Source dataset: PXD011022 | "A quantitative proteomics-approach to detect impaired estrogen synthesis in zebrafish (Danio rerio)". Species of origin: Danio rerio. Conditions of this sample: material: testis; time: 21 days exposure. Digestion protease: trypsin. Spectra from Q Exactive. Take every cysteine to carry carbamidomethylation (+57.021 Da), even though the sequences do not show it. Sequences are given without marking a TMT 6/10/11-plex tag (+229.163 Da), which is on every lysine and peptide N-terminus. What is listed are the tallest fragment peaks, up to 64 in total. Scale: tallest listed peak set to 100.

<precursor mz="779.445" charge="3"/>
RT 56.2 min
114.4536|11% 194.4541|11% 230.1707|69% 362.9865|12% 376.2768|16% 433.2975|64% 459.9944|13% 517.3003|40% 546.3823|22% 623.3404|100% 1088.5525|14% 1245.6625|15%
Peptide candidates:
1. TSEKEPDPFSLTIGK, probability 90%
Modified residues: only the fixed ones
Elemental formula: C97[13C]12H177N20[15N]3O32
Monoisotopic mass: 2335.3244 Da
Share of listed intensity explained: 84%
Bond coverage: 5 of 14
From protein: Profilin (pfn1, E7F0A1)
Protein positions: 92-106
Measured neutral mass: 2335.313 Da
Order not fixed by the main ion series: T1-E5, P6-D7, P8-T12
Interpreted peaks:
y1	376.2768
y2	433.2975
y3	546.3823
b5++	517.3003
b7	1245.6625
b7++	623.3404
intact tag	230.1707